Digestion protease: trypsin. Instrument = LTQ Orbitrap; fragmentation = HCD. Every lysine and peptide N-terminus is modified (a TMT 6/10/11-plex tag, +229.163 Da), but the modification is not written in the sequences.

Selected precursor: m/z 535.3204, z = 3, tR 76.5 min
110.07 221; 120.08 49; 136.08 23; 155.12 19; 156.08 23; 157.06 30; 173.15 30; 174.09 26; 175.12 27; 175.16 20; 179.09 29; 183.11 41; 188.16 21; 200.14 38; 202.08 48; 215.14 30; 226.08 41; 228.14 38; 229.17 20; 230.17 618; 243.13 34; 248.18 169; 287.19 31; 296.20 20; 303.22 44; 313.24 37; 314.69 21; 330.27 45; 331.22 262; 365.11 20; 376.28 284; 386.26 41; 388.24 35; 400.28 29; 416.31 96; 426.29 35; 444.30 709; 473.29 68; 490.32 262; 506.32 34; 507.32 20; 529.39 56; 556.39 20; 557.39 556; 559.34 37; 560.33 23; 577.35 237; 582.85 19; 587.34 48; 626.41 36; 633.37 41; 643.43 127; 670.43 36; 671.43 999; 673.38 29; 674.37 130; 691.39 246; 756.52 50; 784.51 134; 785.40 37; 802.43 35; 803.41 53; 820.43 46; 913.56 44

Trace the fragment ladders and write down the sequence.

With a charge of 3+, the precursor at m/z 535.3204 amounts to 1602.939 Da as a neutral molecule.

y series, C-terminal residue first, counted from water plus a proton (19.018):
y1 376.28: +357.26 = K(+229.16)
y2 490.32: +114.04 = N
y3 577.35: +87.03 = S
y4 691.39: +114.04 = N
y5 820.43: +129.04 = E
Remaining mass between the last y ion and MH+: 783.52 = a gap, left open

b ions read from the N-terminal end; the starting point is a proton (1.007):
b1 331.22: +330.21 = T with the terminal +229.16
b2 444.30: +113.08 = L/I
b3 557.39: +113.09 = L/I
b4 671.43: +114.04 = N
b5 784.51: +113.08 = L/I
b6 913.56: +129.05 = E

The matched sequence, TILNLENSNK, has a theoretical mass of 1602.935 Da. The masses do not tell L from I, so that choice is not read from the ladders.

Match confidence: confident
Fragment assignments: 174.09 [int(NS-CO)]; 200.14 [int(LN-CO)]; 202.08 [int(NS)]; 215.14 [int(LE-CO)]; 228.14 [int(LN)]; 230.17 [whole tag]; 243.13 [int(LE)]; 303.22 [a1]; 331.22 [b1]; 376.28 [y1]; 416.31 [a2]; 426.29 [b2-H2O]; 444.30 [b2]; 473.29 [y2-NH3]; 490.32 [y2]; 529.39 [a3]; 557.39 [b3]; 559.34 [y3-H2O]; 560.33 [y3-NH3]; 577.35 [y3]; 643.43 [a4]; 671.43 [b4]; 673.38 [y4-H2O]; 674.37 [y4-NH3]; 691.39 [y4]; 756.52 [a5]; 784.51 [b5]; 802.43 [y5-H2O]; 803.41 [y5-NH3]; 820.43 [y5]; 913.56 [b6]